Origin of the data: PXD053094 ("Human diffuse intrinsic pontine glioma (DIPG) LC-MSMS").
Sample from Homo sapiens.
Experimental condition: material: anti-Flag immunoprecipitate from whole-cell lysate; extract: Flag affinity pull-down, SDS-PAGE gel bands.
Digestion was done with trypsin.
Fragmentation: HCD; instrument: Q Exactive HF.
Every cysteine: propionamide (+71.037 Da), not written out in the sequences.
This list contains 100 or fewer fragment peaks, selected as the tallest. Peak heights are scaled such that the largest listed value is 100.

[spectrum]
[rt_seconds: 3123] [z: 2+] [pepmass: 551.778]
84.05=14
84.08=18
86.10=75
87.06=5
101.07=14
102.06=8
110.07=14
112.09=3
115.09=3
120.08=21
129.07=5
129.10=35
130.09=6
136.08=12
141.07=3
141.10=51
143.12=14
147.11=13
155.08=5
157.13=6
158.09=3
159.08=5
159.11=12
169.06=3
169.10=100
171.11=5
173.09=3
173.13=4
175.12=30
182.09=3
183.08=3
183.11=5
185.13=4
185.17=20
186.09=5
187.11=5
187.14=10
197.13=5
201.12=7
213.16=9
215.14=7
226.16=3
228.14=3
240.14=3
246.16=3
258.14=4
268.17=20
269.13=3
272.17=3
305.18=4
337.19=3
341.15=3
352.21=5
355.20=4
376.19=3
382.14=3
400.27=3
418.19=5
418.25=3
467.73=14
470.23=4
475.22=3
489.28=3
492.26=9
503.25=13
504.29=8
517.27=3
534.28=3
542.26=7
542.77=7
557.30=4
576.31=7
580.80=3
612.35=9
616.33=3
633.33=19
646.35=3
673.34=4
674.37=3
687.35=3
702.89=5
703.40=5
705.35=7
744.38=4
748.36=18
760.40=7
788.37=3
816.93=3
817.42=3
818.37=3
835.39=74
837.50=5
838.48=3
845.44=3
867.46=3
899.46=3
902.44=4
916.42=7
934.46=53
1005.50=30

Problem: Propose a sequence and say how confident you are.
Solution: PAVSDENSKR
P(correct): 99%
Other possibilities: none

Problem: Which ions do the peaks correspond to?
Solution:
| m/z | ion |
|---|---|
| 175.12 | y1 |
| 504.29 | y4 |
| 633.33 | y5 |
| 748.36 | y6 |
| 835.39 | y7 |
| 934.46 | y8 |
| 467.73 | y8++ |
| 1005.50 | y9 |
| 503.25 | y9++ |
| 169.10 | b2 |
| 268.17 | b3 |
| 355.20 | b4 |
| 470.23 | b5 |
| 158.09 | y1-NH3 |
| 337.19 | b4-H2O |
| 141.10 | a2 |
| 542.77 | precursor-H2O++ |
| 143.12 | int(AV-CO) |
| 159.11 | int(VS-CO) |
| 171.11 | int(AV) |
| 187.11 | int(VS) |
| 240.14 | int(AVS-H2O) |
| 258.14 | int(AVS) |
| 84.05 | imm. E-H2O |
| 84.08 | imm. K-NH3 |
| 87.06 | imm. N |
| 102.06 | imm. E |
| 112.09 | imm. R-NH3 |

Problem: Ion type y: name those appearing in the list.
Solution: y1, y4, y5, y6, y7, y8 and y9.

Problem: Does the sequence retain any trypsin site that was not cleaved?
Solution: Missed cleavage count: 1; located after K9.